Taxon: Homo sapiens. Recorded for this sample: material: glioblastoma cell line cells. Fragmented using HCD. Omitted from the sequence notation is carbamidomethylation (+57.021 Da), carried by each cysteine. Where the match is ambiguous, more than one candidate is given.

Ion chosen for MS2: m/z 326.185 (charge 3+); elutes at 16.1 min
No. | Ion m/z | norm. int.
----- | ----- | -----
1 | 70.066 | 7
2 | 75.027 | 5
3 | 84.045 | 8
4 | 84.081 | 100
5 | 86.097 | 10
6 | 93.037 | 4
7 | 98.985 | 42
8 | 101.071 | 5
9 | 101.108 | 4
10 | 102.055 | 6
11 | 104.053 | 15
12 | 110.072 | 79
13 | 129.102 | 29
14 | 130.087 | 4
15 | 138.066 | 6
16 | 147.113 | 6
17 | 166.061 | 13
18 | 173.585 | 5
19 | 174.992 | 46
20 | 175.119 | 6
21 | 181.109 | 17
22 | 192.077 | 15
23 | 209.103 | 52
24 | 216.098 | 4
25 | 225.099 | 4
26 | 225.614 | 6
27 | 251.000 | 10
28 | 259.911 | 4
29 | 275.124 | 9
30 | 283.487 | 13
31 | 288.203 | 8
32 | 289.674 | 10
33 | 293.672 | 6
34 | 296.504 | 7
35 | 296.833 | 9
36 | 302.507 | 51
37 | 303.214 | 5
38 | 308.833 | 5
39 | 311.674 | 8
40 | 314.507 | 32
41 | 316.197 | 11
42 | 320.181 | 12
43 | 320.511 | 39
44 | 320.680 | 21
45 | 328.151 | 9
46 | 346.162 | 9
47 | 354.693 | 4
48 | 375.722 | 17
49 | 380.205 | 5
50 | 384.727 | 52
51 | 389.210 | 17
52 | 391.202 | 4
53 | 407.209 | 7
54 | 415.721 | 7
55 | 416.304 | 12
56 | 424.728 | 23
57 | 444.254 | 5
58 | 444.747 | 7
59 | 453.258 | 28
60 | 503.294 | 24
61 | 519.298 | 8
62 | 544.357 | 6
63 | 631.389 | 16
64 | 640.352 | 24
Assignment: AHHSQLRK
Match confidence: firm, 99%
Competing matches: nothing close
PTMs: none
Formula: C41H69N17O11
Monoisotopic mass: 975.5362 Da
Share of listed intensity explained: 58%
Backbone bonds with an ion: 6 of 7
Source protein: Brefeldin A-inhibited guanine nucleotide-exchange protein 1 (ARFGEF1, Q9Y6D6)
Peaks accounted for: {"imm. K-NH3": 84.081, "imm. H": 110.072, "b2": 209.103, "y6++": 384.727, "y7+++": 302.507, "precursor-NH3+++": 320.511, "y1-H2O": 129.102, "y7++": 453.258, "a2": 181.109, "y6-H2O++": 375.722, "y5": 631.389, "precursor-H2O+++": 320.181, "y5++": 316.197, "imm. L/I": 86.097, "b3": 346.162, "b3-H2O": 328.151, "imm. Q-NH3": 84.045, "b7++": 415.721, "b7-NH3++": 407.209, "y7-NH3++": 444.747, "y1": 147.113, "y4": 544.357, "b3++": 173.585, "imm. Q": 101.071, "y2": 303.214, "y7-H2O++": 444.254, "imm. K": 101.108, "y1-NH3": 130.087}